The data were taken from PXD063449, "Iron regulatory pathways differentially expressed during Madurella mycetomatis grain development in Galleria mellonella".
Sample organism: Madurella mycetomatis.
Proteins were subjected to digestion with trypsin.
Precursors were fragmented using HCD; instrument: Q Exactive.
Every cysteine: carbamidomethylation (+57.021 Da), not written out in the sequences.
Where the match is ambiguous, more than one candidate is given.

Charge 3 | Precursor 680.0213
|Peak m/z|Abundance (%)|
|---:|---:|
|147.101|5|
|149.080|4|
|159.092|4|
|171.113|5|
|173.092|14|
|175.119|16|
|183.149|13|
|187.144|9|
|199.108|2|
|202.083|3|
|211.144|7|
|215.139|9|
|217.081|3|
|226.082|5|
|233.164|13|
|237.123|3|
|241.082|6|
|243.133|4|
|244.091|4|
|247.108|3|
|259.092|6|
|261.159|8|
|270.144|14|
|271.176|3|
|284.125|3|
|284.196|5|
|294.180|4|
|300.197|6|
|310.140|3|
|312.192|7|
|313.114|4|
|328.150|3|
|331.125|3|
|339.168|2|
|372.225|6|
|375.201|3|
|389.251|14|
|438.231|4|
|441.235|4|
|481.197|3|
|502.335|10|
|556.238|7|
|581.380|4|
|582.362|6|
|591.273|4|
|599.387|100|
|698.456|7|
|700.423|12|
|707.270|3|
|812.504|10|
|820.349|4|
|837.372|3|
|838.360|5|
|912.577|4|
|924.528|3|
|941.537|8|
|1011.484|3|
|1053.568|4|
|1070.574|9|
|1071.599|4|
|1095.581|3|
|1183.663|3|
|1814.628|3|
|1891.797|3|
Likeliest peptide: FLNSEYTIEENVPITLR
Est. probability: 99%
Runners-up: n/a
Precursor error: +0.1 ppm
From protein: Uncharacterized protein (MMYC01_204277, A0A175W3X6)
Taxon: Madurella mycetomatis
Observed mass: 2037.042 Da
Order not fixed by the main ion series: F1-L2, S4-E5, Y6-T7, T15-L16
Fragment matches:
175.119,y1
389.251,y3
502.335,y4
599.387,y5
300.197,y5++
698.456,y6
812.504,y7
941.537,y8
1070.574,y9
1183.663,y10
261.159,b2
375.201,b3
591.273,b5
271.176,y2-NH3
372.225,y3-NH3
581.380,y5-H2O
582.362,y5-NH3
924.528,y8-NH3
1053.568,y9-NH3
837.372,b7-H2O
838.360,b7-NH3
233.164,a2
183.149,int(PI-CO)
187.144,int(TI-CO)
202.083,int(NS)
211.144,int(PI)
215.139,int(TI)
217.081,int(SE)
226.082,int(EN-H2O)
241.082,int(EE-H2O)
243.133,int(IE)
244.091,int(EN)
259.092,int(EE)
294.180,int(PIT-H2O)
312.192,int(PIT)
313.114,int(NSE-H2O)
331.125,int(NSE)